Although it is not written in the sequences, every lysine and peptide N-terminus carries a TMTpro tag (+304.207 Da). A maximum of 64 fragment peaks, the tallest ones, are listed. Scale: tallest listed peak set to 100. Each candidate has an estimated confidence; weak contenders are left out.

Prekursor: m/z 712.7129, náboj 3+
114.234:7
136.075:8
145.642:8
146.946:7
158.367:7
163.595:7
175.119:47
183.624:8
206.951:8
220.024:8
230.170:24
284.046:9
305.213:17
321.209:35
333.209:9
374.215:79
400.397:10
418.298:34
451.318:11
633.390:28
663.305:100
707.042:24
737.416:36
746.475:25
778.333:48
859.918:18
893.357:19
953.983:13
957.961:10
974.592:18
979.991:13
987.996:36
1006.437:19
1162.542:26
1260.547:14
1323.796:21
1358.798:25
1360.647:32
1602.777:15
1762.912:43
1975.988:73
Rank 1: LTGGLLDRLDDSSDQAR
Estimated probability: 0.99
Lower-ranked matches: nothing close
Modified residues: only the fixed ones; Chemical formula: C82[13C]7H151N25[15N]2O33; Monoisotopic mass: 2135.1143 Da; Explained intensity: 62%; From protein: Ankyrin-3 (Ank3, G5E8K5); Residues whose order the peaks leave open: T2-G4, L6-D7, S12-D14, Q15-A16
Labelled peaks: y1 175.119, intact tag 305.213, y3 374.215, b1 418.298, b4 633.390, y6 663.305, parent-NH3 3+ 707.042, b11 2+ 737.416, b5 746.475, y7 778.333, y16 2+ 859.918, y8 893.357, b7 974.592, y9 1006.437, y10 1162.542, y11-NH3 1260.547, b10 1358.798, b14 1762.912

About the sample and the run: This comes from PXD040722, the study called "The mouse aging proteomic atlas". The biological material was derived from Mus musculus. Experimental condition: strain: C57BL/6J; genotype: wild type; mixed in run: ages 6, 15, 24 and 30 months. Proteins were cut into peptides with trypsin. Spectrometer: Orbitrap Fusion Lumos.